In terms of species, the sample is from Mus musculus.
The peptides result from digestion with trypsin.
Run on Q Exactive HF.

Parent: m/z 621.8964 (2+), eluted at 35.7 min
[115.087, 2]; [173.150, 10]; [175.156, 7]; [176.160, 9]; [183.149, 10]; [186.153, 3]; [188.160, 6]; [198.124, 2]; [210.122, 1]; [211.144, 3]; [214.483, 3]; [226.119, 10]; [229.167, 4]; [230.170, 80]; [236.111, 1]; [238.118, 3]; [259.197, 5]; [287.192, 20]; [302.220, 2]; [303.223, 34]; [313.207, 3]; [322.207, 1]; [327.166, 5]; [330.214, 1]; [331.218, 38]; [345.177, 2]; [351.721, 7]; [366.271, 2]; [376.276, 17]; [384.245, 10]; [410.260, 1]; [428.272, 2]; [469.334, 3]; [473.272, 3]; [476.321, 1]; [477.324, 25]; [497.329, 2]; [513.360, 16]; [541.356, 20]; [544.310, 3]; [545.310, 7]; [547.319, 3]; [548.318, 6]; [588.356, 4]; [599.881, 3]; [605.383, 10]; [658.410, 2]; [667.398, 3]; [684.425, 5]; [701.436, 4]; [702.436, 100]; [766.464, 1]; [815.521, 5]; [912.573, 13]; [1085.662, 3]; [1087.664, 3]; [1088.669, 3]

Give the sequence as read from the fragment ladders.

The precursor m/z of 621.8964 at charge 2+ translates to a neutral mass of 1241.778 Da.

The y ions, taken from the C-terminus, build up from water plus a proton (19.018):
y1 376.276: +357.258 = K(+229.16)
y2 477.324: +101.048 = T
y3 605.383: +128.059 = Q
y4 702.436: +97.053 = P
y5 815.521: +113.085 = L/I
y6 912.573: +97.052 = P
Whole peptide (MH+) minus the last y ion: 330.21 = T with the terminal +229.16

b series, read from the N-terminus, beginning at a proton (1.007):
b1 331.218: +330.211 = T with the terminal +229.16
b2 428.272: +97.054 = P
b3 541.356: +113.084 = L/I
b5 766.464: +225.108 = a mass that would fit P + Q
Gap from the last b ion to MH+ - H2O: 458.31 = a mass that would fit K(+229.16) + T

So the match is [+229.1629]-TPIPQTK[+229.1629], and its mass works out to 1241.775 Da. The steps do not tell L from I, so the letters chosen there are not shown by the ladders.

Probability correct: 0.99
Explained peaks: 702.436 = y4; 230.170 = tag ion; 331.218 = b1; 303.223 = a1; 477.324 = y2; 541.356 = b3; 376.276 = y1; 513.360 = a3; 912.573 = y6; 183.149 = PI-CO internal; 605.383 = y3; 226.119 = PQ internal; 351.721 = y4++; 327.166 = PQT internal; 815.521 = y5; 684.425 = y4-H2O; 588.356 = y3-NH3; 211.144 = PI internal; 428.272 = b2; 198.124 = PQ-CO internal; 410.260 = b2-H2O; 766.464 = b5